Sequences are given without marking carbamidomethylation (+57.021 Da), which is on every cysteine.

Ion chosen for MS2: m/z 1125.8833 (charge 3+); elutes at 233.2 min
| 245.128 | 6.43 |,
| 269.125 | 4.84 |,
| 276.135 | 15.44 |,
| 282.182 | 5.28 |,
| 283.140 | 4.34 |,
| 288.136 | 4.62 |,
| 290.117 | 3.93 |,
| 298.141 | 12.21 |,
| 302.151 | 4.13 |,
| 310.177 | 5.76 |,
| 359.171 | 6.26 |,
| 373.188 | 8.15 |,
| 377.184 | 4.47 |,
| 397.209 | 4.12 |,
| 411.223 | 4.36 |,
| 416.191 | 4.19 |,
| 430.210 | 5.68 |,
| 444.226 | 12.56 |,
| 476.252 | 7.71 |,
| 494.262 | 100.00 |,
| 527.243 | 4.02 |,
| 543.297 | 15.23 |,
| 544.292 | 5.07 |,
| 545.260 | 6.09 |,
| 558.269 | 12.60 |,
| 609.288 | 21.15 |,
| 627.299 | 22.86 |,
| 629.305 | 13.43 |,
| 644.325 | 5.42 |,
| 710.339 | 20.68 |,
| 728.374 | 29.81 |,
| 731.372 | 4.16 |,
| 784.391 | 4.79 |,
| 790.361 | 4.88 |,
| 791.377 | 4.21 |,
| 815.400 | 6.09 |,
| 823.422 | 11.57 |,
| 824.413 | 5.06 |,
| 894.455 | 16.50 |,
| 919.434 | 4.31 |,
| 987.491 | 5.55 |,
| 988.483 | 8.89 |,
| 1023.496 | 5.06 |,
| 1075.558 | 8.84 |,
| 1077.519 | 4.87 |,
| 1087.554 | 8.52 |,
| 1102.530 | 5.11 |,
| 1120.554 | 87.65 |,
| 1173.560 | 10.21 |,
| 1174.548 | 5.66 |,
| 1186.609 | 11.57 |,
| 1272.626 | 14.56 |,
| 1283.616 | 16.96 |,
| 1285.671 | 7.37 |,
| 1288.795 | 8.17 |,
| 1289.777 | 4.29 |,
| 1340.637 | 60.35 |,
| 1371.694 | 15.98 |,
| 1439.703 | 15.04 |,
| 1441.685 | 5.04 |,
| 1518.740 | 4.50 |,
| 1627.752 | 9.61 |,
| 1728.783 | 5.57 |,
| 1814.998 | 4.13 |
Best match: GQPFGAAVSTAGEVVFQTGMVGYPEALTDPSYK picked at isotope +1
Assignment confidence: 0.90
PTMs: none
Formula: C152H228N36O49S
Bond coverage: 23 of 32
Measured neutral mass: 3374.628 Da (M+1 peak)
Order taken from the database: G1-P3, G5-A6, T10-A11, G12-E13, F16-T18, G19-M20, Y32-K33
Peak identities: int PF (245.128) | int FQ (276.135) | b3+ (283.140) | int GMV (288.136) | int TGM (290.117) | int PEA (298.141) | int PFG (302.151) | y2+ (310.177) | int FQT-H2O (359.171) | int QPF (373.188) | int FQT (377.184) | y3+ (397.209) | int PEAL (411.223) | b4+ (430.210) | int PFGAA (444.226) | y4-H2O+ (476.252) | y4+ (494.262) | int PFGAAV (543.297) | b6+ (558.269) | y5+ (609.288) | int PEALTD (627.299) | b7+ (629.305) | y6+ (710.339) | b8+ (728.374) | b9+ (815.400) | y7+ (823.422) | y8+ (894.455) | b11+ (987.491) | y9+ (1023.496) | y10-H2O+ (1102.530) | y10+ (1120.554) | b13+ (1173.560) | b14+ (1272.626) | y11+ (1283.616) | y12+ (1340.637) | b15+ (1371.694) | y13+ (1439.703) | y15+ (1627.752)

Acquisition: Species of origin: Homo sapiens. Experimental condition: material: cell line; strain: HEYA8. Digestion of the proteins employed trypsin. Acquired with HCD fragmentation.